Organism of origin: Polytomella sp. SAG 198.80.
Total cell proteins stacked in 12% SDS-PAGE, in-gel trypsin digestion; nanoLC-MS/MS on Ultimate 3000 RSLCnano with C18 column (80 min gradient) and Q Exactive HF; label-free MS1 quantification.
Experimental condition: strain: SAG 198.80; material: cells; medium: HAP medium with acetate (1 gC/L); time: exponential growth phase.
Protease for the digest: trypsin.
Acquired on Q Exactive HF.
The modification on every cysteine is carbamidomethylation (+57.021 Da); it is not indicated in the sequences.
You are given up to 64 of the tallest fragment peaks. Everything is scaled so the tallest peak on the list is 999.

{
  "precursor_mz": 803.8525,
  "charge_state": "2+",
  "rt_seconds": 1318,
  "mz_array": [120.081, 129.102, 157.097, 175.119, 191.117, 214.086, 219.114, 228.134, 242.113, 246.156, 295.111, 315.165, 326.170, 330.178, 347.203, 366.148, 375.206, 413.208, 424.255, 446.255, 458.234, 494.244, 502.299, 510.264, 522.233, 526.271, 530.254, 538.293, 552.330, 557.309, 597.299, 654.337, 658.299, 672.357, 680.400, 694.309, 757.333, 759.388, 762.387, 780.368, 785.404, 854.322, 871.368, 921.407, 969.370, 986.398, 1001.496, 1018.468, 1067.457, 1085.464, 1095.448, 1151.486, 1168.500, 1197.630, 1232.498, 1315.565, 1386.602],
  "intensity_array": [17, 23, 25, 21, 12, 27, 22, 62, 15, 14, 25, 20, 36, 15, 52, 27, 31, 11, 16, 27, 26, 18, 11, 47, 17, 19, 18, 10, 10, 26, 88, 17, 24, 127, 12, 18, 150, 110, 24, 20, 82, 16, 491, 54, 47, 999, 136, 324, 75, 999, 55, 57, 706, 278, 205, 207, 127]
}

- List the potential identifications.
  GVAFM[Oxidation]VDNCSYTAR (confidence 0.99)

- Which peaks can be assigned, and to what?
  175.119 is y1 | 246.156 is y2 | 347.203 is y3 | 510.264 is y4 | 597.299 is y5 | 757.333 is y6 | 871.368 is y7 | 986.398 is y8 | 1085.464 is y9 | 1232.498 is y10 | 157.097 is b2 | 228.134 is b3 | 375.206 is b4 | 522.233 is b5 | 330.178 is y3-NH3 | 969.370 is y8-NH3 | 1067.457 is y9-H2O | 1168.500 is y10-CH4SO | 1315.565 is y11-CH4SO | 1386.602 is y12-CH4SO | 557.309 is b6-CH4SO | 129.102 is a2 | 494.244 is a5 | 191.117 is int AF-CO | 219.114 is int AF | 295.111 is int FM[Oxidation] | 366.148 is int AFM[Oxidation] | 120.081 is F immonium
Likely co-fragmented peptide: STAAQAKPVQVQPVEISPEVAEK, 3+, precursor 802.77. Ions: 530.254 is b6 | 672.357 is y6 | 759.388 is y7 | 1197.630 is y11